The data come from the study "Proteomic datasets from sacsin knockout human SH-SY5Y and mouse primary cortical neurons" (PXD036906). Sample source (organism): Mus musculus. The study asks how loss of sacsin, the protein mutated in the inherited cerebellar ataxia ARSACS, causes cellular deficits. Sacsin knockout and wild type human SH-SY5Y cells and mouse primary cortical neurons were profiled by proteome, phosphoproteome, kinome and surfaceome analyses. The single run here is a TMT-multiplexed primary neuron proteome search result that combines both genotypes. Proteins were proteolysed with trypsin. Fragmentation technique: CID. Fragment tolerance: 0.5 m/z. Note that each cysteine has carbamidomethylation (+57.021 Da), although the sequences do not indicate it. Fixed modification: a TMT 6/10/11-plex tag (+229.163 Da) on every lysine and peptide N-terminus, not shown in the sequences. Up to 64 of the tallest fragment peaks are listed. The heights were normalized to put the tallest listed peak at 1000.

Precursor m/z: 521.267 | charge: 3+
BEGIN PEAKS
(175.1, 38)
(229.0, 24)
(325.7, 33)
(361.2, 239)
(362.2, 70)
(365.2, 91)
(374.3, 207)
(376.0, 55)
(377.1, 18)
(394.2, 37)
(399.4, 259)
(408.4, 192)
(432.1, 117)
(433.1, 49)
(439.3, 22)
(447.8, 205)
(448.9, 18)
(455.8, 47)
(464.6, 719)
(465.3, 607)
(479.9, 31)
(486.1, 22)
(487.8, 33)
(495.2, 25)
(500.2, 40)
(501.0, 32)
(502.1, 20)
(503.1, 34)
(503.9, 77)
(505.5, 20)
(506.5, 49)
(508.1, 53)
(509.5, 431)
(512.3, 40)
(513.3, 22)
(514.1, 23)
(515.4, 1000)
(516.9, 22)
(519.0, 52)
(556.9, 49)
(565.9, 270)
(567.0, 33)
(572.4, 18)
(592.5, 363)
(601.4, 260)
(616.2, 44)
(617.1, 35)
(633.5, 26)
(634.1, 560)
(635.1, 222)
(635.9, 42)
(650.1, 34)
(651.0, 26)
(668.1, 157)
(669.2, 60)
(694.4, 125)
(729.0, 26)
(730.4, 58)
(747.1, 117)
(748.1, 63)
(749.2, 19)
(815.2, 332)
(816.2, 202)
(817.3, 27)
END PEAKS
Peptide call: YSSTFLDSAWR
Probability correct: 99%
PTMs: only the fixed ones; Explained intensity: 72%; Cleavages seen: 7 of 10; Protein match: Phosphofurin acidic cluster sorting protein 1 (Pacs1, Q8K212); Organism: Mus musculus
Peak identities: 515.4 (parent-H2O 3+), 464.6 (b6 2+), 634.1 (y5), 592.5 (b9-H2O 2+), 815.2 (b5), 565.9 (b8 2+), 601.4 (b9 2+), 399.4 (b5-H2O 2+), 361.2 (y2), 635.1 (y5 13C), 374.3 (y6 2+), 447.8 (y7 2+), 816.2 (b5 13C), 408.4 (b5 2+), 668.1 (b4), 694.4 (b10 2+), 432.1 (y3), 747.1 (y6), 365.2 (y6-H2O 2+ or a1), 362.2 (y2 13C), 748.1 (y6 13C), 669.2 (b4 13C), 519.0 (y4), 650.1 (b4-H2O)